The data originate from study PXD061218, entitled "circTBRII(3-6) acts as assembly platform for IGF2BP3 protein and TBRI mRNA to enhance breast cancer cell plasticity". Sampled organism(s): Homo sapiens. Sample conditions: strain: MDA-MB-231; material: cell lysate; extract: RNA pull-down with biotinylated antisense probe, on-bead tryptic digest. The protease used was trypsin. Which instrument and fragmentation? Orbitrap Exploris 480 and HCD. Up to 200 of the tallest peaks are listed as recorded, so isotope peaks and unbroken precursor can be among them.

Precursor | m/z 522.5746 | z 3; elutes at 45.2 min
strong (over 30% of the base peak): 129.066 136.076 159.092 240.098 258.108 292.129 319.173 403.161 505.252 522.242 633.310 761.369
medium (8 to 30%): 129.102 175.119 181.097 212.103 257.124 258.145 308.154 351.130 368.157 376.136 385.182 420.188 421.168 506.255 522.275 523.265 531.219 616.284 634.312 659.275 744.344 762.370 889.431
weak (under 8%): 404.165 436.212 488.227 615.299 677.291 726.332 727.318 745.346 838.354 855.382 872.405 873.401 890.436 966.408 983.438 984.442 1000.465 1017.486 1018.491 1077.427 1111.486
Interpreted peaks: imm. Y at 136.076, imm. W at 159.092, y1 at 175.119, b2-H2O at 240.098, QQ internal at 257.124, b2 at 258.108, QY internal at 292.129, y5-H2O^2 at 308.154, y3 at 319.173, QQQ internal at 385.182, b3-H2O at 403.161, b3-H2O+i at 404.165, QYQ internal at 420.188, b3 at 421.168, y7-H2O^2 at 436.212, y4-NH3 at 488.227, y4 at 505.252, y4+i at 506.255, b4-H2O at 531.219, y5-H2O at 615.299, y5-NH3 at 616.284, y5 at 633.310, y5+i at 634.312, b5-H2O at 659.275, b5 at 677.291, y6-NH3 at 744.344, y6-NH3+i at 745.346, y6 at 761.369, y6+i at 762.370, y7-NH3 at 872.405, y7-NH3+i at 873.401, y7 at 889.431, y7+i at 890.436, y8-NH3 at 1000.465, y8 at 1017.486, y8+i at 1018.491
Peptide matches:
- EQYQQQQQWGSR - 0.99
Modified residues: none
Error: +0.1 ppm
Backbone bonds with an ion: 9 of 11
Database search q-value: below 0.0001
Protein: Heterogeneous nuclear ribonucleoprotein D0 (HNRNPD, Q14103)
Protein positions: 261-272
Species: Homo sapiens
Precursor neutral mass: 1564.702 Da